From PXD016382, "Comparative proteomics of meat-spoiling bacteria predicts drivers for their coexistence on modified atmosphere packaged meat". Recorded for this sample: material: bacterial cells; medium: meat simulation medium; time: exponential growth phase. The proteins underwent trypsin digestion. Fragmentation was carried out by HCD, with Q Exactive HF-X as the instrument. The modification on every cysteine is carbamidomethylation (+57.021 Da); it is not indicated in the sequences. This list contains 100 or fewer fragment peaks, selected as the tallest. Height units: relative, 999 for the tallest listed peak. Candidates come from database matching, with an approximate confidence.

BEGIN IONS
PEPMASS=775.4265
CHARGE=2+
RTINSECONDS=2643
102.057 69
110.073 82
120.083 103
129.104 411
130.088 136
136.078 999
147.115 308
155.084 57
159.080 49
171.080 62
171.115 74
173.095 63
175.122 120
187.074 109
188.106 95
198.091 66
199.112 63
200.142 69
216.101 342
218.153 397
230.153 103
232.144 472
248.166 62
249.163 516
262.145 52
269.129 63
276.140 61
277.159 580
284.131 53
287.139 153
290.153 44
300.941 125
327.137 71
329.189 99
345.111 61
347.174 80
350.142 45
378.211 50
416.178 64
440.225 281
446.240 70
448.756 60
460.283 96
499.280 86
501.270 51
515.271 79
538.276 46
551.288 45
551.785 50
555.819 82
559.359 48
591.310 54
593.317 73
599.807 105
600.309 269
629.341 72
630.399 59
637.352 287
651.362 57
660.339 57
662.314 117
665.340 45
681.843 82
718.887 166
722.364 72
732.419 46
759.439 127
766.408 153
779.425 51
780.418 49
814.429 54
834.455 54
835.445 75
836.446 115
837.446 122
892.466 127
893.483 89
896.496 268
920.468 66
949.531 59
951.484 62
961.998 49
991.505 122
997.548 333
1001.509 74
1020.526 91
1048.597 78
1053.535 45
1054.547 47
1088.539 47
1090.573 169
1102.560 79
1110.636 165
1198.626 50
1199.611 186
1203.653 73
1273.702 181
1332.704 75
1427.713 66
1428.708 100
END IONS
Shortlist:
1) IYYLTHEAVLEAK [99%]
Modified residues: none | Mass error: +12.7 ppm | Bonds covered: 12 of 12 | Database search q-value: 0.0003 | Protein match: DNA polymerase I (polA, A0A1D2LXK9) | Location: 346-358 | Species: Brochothrix thermosphacta | Neutral mass: 1548.838 Da | Order not shown by the fragments: none
Peak identities:
102.057  Imm-E
110.073  Imm-H
129.104  y1-H2O
130.088  y1-NH3
136.078  Imm-Y
147.115  y1
171.115  internal AV
200.142  y2-H2O
218.153  y2
249.163  a2
277.159  b2
327.137  internal YY
329.189  y3-H2O
378.211  internal YLT
440.225  b3
448.756  y8++
460.283  y4
499.280  y9++
515.271  internal YLTH
555.819  y10++
559.359  y5
637.352  y11++
718.887  y12++
759.439  y7
892.466  a7
896.496  y8
920.468  b7
991.505  b8
997.548  y9
1090.573  b9
1110.636  y10
1203.653  b10
1273.702  y11
1332.704  b11